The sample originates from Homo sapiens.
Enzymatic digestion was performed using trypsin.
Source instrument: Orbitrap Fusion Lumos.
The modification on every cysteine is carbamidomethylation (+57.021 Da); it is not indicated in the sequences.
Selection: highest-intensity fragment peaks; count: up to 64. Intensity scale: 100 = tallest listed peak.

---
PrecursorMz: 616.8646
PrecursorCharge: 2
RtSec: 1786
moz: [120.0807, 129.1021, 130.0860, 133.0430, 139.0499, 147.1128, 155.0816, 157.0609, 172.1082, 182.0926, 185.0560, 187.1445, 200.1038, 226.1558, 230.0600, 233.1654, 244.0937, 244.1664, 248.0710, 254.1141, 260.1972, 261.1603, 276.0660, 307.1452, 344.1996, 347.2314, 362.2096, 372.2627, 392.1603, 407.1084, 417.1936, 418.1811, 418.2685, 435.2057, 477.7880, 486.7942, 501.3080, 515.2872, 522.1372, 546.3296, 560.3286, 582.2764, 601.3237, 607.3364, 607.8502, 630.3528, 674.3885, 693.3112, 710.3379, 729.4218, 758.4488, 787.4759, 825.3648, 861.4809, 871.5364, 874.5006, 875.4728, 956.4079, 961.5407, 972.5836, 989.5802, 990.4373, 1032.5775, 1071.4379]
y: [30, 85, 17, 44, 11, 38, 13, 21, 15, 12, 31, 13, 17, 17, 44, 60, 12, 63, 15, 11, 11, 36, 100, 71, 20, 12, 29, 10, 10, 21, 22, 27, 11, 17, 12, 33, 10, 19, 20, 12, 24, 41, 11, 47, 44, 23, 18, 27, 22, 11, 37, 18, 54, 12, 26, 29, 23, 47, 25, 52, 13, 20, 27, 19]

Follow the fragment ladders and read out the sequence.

For the precursor at m/z 616.8646 in charge state 2+, the neutral mass is 1231.715 Da.

y series from the C-terminal end, starting value H2O + H+ (19.018):
y1 147.1128: +128.0950 = K
y2 244.1664: +97.0536 = P
y3 372.2627: +128.0963 = K
y4 501.3080: +129.0453 = E
y5 630.3528: +129.0448 = E
y6 758.4488: +128.0960 = K
y7 871.5364: +113.0876 = L/I
y8 972.5836: +101.0472 = T
End of the y ladder to MH+: 260.14 = perhaps F + L/I, or L/I + M(+15.99) (order unknown)

b ladder, starting at 1.007 for a proton, read from the N-terminus:
b2 261.1603: +260.1530 = perhaps F + L/I (order unknown)
b3 362.2096: +101.0493 = T
b ion 861.4809: +499.2713 = an unread stretch
b ion 989.5802: +128.0993 = K
What remains between the final b ion and the whole peptide (MH+, less water)? 225.13 = perhaps K + P, or P + Q (order unknown)

These steps get as far as [260.1530]TLKEEKPK, leaving the gaps open. L is written for L/I.

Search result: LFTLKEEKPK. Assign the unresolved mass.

The gap of 260.1530 is LF, calculated 260.152.
Whole peptide: calculated 1231.718 Da, measured 1231.715.

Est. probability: 99%
Assigned peaks: 147.1128: y1; 244.1664: y2; 372.2627: y3; 501.3080: y4; 630.3528: y5; 758.4488: y6; 871.5364: y7; 972.5836: y8; 486.7942: y8 2+; 560.3286: y9 2+; 261.1603: b2; 362.2096: b3; 861.4809: b7; 989.5802: b8; 129.1021: y1-H2O; 130.0860: y1-NH3; 226.1558: y2-H2O; 477.7880: y8-H2O 2+; 344.1996: b3-H2O; 233.1654: a2; 515.2872: int KEEK; 120.0807: immonium F
Likely co-fragmented peptide: CDMDQFQCK [z=2] - 276.0660: b2; 307.1452: y2; 407.1084: b3; 435.2057: y3; 522.1372: b4; 582.2764: y4; 710.3379: y5; 825.3648: y6; 956.4079: y7; 1071.4379: y8